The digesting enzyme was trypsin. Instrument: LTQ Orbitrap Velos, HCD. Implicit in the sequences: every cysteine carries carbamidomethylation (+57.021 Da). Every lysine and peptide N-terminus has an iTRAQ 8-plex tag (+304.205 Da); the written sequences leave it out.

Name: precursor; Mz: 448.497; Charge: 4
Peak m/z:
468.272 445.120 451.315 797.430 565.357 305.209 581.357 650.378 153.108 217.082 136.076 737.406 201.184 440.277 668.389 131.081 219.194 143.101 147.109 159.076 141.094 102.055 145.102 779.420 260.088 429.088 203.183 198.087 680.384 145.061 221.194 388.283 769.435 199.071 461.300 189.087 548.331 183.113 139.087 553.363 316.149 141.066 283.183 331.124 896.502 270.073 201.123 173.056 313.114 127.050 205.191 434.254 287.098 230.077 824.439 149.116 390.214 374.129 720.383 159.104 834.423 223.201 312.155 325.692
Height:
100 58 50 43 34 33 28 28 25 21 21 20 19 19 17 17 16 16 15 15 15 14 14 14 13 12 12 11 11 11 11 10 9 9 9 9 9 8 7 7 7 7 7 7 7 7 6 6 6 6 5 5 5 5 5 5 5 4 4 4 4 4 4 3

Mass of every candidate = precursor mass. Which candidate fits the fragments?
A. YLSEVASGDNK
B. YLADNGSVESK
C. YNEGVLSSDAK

A, YLSEVASGDNK.

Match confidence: 0.99
Identified fragments:
102.055,immonium E
127.050,internal-SG-H2O
131.081,internal-AS-CO
136.076,immonium Y
141.066,internal-AS-H2O
145.061,internal-SG
159.076,internal-AS
173.056,internal-GD
183.113,internal-LS-H2O
189.087,internal-SE-CO
199.071,internal-SE-H2O
201.123,internal-LS
217.082,internal-SE
230.077,internal-DN
260.088,internal-SGD
283.183,y2++
287.098,internal-GDN
305.209,cleaved tag
316.149,internal-SEV
331.124,internal-ASGD
374.129,internal-SGDN
440.277,a1
451.315,y1
468.272,b1
548.331,y2-NH3
553.363,a2
565.357,y2
581.357,b2
650.378,b3-H2O
668.389,b3
680.384,y3
720.383,y4-NH3
737.406,y4
769.435,a4
779.420,b4-H2O
797.430,b4
824.439,y5
896.502,b5